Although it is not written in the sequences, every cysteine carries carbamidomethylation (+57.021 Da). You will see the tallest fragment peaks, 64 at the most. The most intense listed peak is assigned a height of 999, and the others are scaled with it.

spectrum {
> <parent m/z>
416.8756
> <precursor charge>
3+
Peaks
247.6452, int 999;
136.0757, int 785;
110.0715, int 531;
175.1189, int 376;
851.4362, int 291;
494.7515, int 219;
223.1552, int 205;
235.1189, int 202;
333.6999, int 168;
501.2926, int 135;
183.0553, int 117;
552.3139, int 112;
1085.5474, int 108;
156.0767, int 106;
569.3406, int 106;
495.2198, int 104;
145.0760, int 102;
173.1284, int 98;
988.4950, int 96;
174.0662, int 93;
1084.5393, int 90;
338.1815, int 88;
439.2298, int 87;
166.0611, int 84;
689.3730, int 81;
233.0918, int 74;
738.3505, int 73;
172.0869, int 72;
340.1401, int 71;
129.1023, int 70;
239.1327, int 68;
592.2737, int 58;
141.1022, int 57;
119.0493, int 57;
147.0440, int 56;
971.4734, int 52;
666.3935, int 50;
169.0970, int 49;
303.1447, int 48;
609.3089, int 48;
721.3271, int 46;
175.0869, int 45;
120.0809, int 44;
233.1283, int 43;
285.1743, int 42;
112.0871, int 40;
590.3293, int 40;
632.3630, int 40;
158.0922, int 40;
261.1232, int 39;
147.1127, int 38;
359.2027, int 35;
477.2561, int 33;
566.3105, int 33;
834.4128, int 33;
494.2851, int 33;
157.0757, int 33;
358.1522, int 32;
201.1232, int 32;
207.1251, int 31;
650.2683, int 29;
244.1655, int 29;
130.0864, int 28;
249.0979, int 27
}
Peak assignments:
y1 +R	175.1189
y3 +YR	494.2851
y3²⁺	247.6452
y4 +D	609.3089
y5 +E	738.3505
y6 +I	851.4362
y7 +H	988.4950
y7²⁺	494.7515
y8 +P	1085.5474
b2 +YP	261.1232
y1-NH3	158.0922
y3-NH3	477.2561
y3-NH3²⁺	239.1327
y5-NH3	721.3271
y6-NH3	834.4128
y7-NH3	971.4734
a2	233.1283
PH-CO internal	207.1251
PH internal	235.1189
HIED internal	495.2198
PHIED internal	592.2737
immonium H	110.0715
immonium R-NH3	112.0871
immonium Y	136.0757
Top hit: YPHIEDYRR - 0.99
PTMs: none
Molecular formula: C56H81N17O16
Theoretical neutral mass: 1247.6047 Da
Precursor mass error: +0.2 ppm
Matched intensity: 61%
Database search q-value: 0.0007
Organism: Spodoptera frugiperda

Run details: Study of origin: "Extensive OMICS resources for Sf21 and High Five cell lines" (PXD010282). Species listed for the study: Spodoptera frugiperda and Trichoplusia ni. Sample conditions: strain: Sf21; material: cells; extract: tryptic peptides, high pH reversed-phase prefractionated; method: MaxQuant Andromeda peak list, HCD FTMS. Protease for the digest: trypsin. The software merged each recognised isotope cluster into one peak at charge 1.